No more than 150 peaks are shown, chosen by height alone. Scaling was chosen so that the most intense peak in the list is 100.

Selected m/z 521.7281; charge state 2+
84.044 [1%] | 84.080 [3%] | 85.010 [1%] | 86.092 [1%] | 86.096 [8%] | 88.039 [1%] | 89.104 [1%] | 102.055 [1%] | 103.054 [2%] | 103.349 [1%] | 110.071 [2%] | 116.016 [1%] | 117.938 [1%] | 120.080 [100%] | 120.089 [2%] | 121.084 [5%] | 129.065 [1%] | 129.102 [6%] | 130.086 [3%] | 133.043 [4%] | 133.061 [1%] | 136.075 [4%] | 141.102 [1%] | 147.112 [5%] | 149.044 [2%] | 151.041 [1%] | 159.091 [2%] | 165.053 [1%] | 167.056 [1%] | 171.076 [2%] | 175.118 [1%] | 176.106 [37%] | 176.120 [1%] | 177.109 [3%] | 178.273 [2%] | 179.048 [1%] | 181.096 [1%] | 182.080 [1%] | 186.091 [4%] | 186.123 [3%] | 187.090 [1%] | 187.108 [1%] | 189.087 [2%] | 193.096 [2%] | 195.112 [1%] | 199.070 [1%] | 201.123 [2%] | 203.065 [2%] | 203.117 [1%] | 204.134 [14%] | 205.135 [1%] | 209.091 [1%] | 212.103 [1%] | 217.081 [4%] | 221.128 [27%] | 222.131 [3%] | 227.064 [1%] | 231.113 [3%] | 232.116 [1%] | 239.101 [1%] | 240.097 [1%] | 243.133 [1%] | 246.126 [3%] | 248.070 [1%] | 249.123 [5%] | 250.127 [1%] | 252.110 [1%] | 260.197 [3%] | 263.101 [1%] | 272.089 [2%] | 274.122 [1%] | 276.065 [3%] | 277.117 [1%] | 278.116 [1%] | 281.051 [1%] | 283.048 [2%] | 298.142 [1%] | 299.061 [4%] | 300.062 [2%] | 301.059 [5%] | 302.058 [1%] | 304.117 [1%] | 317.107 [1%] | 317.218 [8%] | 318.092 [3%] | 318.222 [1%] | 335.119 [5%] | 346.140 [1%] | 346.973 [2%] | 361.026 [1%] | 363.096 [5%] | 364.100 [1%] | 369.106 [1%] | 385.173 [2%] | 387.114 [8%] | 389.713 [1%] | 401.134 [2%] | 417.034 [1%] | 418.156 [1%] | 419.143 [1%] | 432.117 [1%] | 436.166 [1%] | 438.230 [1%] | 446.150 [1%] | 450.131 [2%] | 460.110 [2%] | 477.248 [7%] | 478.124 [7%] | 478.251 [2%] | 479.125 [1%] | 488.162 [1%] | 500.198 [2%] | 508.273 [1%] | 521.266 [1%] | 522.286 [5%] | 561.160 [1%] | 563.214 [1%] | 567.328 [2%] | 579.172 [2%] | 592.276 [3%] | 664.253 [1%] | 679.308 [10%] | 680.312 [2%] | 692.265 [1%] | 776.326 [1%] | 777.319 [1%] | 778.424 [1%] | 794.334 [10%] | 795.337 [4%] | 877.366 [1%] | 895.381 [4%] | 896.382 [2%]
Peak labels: [(120.080, "imm(F)"), (221.128, "a2"), (204.134, "y2"), (679.308, "y6"), (794.334, "y7"), (86.096, "imm(L/I)"), (317.218, "y3"), (477.248, "y4"), (478.124, "internal DSDC[Carbamidomethyl]"), (129.102, "y1-H2O"), (121.084, "imm(F) M+1"), (147.112, "y1"), (363.096, "internal SDC[Carbamidomethyl]"), (249.123, "b2"), (895.381, "y8"), (133.043, "imm(C(cam))"), (795.337, "y7 M+1"), (217.081, "internal TD"), (130.086, "y1-NH3"), (592.276, "y5"), (84.080, "imm(K-NH3)"), (186.123, "y2-H2O"), (246.126, "internal C[Carbamidomethyl]I-CO"), (276.065, "internal DC[Carbamidomethyl]"), (231.113, "b2-H2O"), (318.092, "internal DSD"), (222.131, "a2 M+1"), (680.312, "y6 M+1"), (189.087, "internal TD-CO"), (203.065, "internal DS"), (896.382, "y8 M+1"), (478.251, "y4 M+1"), (318.222, "y3 M+1"), (274.122, "internal C[Carbamidomethyl]I"), (479.125, "internal DSDC[Carbamidomethyl] M+1"), (419.143, "internal TDSD"), (187.108, "y2-NH3"), (88.039, "imm(D)"), (346.140, "b3-H2O"), (205.135, "y2 M+1"), (877.366, "y8-H2O"), (199.070, "internal TD-H2O"), (232.116, "b2-H2O M+1"), (776.326, "y7-H2O"), (250.127, "b2 M+1"), (248.070, "internal DC[Carbamidomethyl]-CO"), (364.100, "internal SDC[Carbamidomethyl] M+1")]
Rank 1: FTDSDC[Carbamidomethyl]IGK - 0.99
PTMs: carbamidomethylation on C6
Formula: C43H67N11O17S
Monoisotopic mass: 1041.4437 Da
Error: -2.0 ppm
Share of listed intensity explained: 63%
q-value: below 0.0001
Protein: Tryptophan--tRNA ligase, cytoplasmic (WARS1, P23381)
Residues: 269-277
Neutral mass: 1041.442 Da
Order not shown by the fragments: none

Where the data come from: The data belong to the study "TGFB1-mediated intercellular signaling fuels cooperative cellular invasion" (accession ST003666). The analysed material came from Homo sapiens. Conditions of this sample: material: conditioned medium; strain: follower subpopulation. The peptides result from digestion with trypsin. Instrument: Thermo Orbitrap Fusion Lumos Tribrid; fragmentation: HCD.